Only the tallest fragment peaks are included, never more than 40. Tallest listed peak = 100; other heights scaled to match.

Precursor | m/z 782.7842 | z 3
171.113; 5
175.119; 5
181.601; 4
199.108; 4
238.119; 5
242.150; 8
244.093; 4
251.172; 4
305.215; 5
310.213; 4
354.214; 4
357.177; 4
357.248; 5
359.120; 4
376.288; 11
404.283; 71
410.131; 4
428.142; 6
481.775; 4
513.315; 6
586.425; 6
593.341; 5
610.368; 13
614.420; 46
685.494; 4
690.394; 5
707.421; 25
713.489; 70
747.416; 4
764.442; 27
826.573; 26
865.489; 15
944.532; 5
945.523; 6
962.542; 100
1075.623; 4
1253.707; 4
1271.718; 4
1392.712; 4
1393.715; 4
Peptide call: [TMTpro]-VPIVIQDDSLPTGPPPQIR (0.99)
Elemental formula: C100[13C]7H177N25[15N]2O31
Share of listed intensity explained: 95%
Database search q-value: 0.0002
Organism: Mus musculus
Stretches of unproven order: P2-I3, D7-S9, P16-I18
Peak annotations:
962.542,y9
404.283,b1
713.489,b4
614.420,b3
764.442,y7
826.573,b5
707.421,y6
865.489,y8
610.368,y5
376.288,a1
242.150,int. IQ
945.523,y9-17
513.315,y4
586.425,a3
593.341,y5-17
171.113,int. PT-28
305.215,cleaved tag
175.119,y1
944.532,y9-18
690.394,y6-17
354.214,y6^2
1253.707,b9-18
359.120,int. QDD
1393.715,y13+i
357.177,int. IQD
481.775,y9^2
747.416,y7-17
244.093,int. QD
1075.623,y10
1392.712,y13
310.213,int. PIV
1271.718,b9
685.494,a4
199.108,int. PT

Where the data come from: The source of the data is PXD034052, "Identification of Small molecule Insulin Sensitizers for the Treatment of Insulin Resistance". The sample was prepared from Mus musculus. The study develops a luminescence-based high-throughput assay for GLUT4 translocation and identifies a small-molecule insulin sensitizer that acts through Unc119 proteins, independently of PPAR. Proteomics samples were TMTpro 16-plex labelled, pooled and fractionated, so each run holds a mix of conditions. Proteolysis: trypsin. Data were collected with HCD fragmentation on Orbitrap Eclipse.